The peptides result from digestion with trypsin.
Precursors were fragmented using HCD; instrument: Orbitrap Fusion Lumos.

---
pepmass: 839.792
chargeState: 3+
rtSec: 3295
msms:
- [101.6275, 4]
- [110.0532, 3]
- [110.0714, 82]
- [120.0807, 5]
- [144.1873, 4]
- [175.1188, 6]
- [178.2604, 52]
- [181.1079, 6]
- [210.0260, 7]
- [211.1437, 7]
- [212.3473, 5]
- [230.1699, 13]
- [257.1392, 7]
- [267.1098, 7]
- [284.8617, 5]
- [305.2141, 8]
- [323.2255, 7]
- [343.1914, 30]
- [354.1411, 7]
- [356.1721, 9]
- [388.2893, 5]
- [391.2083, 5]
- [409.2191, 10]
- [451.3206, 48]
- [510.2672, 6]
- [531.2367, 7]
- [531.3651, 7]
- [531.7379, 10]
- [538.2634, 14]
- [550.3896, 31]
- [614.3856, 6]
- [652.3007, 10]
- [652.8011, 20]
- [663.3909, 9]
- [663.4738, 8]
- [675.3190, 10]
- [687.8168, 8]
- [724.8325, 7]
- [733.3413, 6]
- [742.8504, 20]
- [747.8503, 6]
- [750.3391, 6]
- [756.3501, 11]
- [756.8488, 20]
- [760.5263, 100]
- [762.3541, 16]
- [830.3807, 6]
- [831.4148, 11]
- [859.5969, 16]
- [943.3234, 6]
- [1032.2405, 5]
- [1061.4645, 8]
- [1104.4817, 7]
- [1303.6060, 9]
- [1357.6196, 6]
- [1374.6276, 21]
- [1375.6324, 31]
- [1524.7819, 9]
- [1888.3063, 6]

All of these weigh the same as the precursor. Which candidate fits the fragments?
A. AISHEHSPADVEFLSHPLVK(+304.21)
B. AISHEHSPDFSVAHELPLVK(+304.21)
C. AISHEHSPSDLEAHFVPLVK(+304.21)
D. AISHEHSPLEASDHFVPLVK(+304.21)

Answer: C (AISHEHSPSDLEAHFVPLVK(+304.21)). Tally of matched b and y ions: 8 for A, 8 for B, 15 for C and 12 for D.

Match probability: 0.90
Fragment assignments:
451.3206 y1
550.3896 y2
663.4738 y3
760.5263 y4
859.5969 y5
409.2191 b4
538.2634 b5
675.3190 b6
762.3541 b7
1061.4645 b10
531.2367 b10++
652.3007 b12++
1374.6276 b13
687.8168 b13++
756.3501 b14++
391.2083 b4-H2O
510.2672 a5
211.1437 int(PL)
267.1098 int(HE)
354.1411 int(SHE)
356.1721 int(AHF)
110.0714 Imm-H
120.0807 Imm-F
305.2141 intact tag
756.8488 b14++ M+1
1375.6324 b13 M+1